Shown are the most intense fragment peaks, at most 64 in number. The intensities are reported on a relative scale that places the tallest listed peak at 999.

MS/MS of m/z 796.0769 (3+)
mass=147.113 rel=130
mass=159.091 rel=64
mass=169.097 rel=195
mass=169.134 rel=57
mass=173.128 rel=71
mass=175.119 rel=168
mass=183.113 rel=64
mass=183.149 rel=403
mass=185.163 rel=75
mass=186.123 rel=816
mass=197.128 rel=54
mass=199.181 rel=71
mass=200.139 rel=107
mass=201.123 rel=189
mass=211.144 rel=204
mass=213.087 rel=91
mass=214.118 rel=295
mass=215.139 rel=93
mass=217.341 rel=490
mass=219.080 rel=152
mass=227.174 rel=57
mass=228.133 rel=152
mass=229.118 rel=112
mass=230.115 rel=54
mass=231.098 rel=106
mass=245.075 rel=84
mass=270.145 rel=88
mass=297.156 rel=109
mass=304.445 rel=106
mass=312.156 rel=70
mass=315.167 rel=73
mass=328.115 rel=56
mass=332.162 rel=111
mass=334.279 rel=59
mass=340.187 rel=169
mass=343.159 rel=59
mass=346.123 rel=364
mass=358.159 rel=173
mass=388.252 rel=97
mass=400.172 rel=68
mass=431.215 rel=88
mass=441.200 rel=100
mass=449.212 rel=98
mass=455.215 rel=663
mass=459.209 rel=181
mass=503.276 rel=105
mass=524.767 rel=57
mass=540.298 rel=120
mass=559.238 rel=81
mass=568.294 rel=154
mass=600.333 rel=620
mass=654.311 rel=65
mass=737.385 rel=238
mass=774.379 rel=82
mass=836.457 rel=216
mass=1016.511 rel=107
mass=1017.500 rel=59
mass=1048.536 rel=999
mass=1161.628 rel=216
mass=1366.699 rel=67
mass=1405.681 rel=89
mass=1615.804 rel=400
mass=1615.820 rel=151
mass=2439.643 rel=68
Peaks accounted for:
| m/z | ion |
|---|---|
| 147.11 | y1+ +K |
| 388.25 | y3+ +LQ |
| 503.28 | y4+ +D |
| 600.33 | y5+ +P |
| 737.39 | y6+ +H |
| 836.46 | y7+ +V |
| 1048.54 | y9+ +PD |
| 524.77 | y9++ |
| 1161.63 | y10+ +I |
| 1405.68 | y12+ +ED |
| 1615.82 | y14+ +PI |
| 214.12 | b2+ +NV |
| 315.17 | b3+ +T |
| 559.24 | b5+ +ED |
| 297.16 | b3-H2O+ |
| 654.31 | b6-H2O+ |
| 186.12 | a2+ |
| 312.16 | internal PDV |
| 340.19 | internal PIE |
| 346.12 | internal TED |
| 358.16 | internal EDL |
| 449.21 | internal PDVH |
| 459.21 | internal TEDL |
| 568.29 | internal PIEDI |
Rank 1: NVTEDLVPIEDIPDVHPDLQK, probability 99%
PTMs: none; Theoretical neutral mass: 2385.2064 Da; Matched intensity: 51%; Cleavages seen: 13 of 20; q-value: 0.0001; From protein: ATP-dependent RNA helicase DDX51 (DDX51, Q8N8A6); Position in protein: 191-211; Species: Homo sapiens

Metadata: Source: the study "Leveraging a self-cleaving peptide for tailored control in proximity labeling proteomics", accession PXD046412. Origin (species): Homo sapiens. The study tests a T2A self-cleaving peptide and a non-cleavable mutant as matched controls for TurboID proximity labeling, so that the protein of interest is present in both experimental and control setups. It is applied to find interactors of the glucocorticoid receptor and the SARS-CoV-2 nucleocapsid and NSP7 proteins in doxycycline-inducible human cells. The sample: material: cells; extract: streptavidin pull-down of biotinylated proteins. Protease used: trypsin. Acquisition instrument: Q Exactive HF. Where isotope peaks gave a fragment's charge, it was converted to its singly charged m/z.